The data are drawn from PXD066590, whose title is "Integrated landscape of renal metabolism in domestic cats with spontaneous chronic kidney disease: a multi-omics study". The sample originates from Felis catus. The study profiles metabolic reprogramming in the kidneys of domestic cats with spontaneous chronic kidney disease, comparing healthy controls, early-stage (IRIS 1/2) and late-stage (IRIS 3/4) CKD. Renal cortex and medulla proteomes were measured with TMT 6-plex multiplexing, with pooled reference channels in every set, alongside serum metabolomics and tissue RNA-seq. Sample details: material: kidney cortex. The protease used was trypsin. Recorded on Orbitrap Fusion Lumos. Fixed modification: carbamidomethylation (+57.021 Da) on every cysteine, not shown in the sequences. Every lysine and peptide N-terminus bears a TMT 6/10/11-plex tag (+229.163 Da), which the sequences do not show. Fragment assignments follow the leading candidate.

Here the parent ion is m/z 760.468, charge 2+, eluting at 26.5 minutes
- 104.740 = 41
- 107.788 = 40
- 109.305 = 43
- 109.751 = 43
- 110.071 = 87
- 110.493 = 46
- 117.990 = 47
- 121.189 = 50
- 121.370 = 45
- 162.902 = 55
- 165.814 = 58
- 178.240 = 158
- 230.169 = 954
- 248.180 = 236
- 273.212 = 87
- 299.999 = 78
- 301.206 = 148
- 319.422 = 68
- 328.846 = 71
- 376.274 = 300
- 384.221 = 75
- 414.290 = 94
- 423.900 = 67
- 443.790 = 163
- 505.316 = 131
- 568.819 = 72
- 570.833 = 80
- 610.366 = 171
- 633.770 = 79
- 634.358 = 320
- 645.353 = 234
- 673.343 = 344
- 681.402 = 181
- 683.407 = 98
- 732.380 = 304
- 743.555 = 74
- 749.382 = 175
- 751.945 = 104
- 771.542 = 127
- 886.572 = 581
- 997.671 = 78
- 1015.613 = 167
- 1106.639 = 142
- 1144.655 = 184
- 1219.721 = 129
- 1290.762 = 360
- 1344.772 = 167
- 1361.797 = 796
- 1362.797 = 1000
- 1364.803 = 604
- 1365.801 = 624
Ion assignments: 230.169 [cleaved tag], 886.572 [b4], 634.358 [y3], 376.274 [y1], 1144.655 [b6], 749.382 [y4], 610.366 [y6 2+], 1015.613 [b5], 443.790 [b4 2+], 301.206 [b1], 1106.639 [y5], 505.316 [y2], 1219.721 [y6], 771.542 [b3], 751.945 [precursor-NH3 2+], 414.290 [b2], 273.212 [a1], 743.555 [a3]
Best hit: ALKDEEK - 0.99
Mods: only the fixed ones
Molecular formula: C59[13C]12H121N12[15N]3O20
Theoretical neutral mass: 1518.9226 Da
Cleavages seen: 6 of 6
Species: Felis catus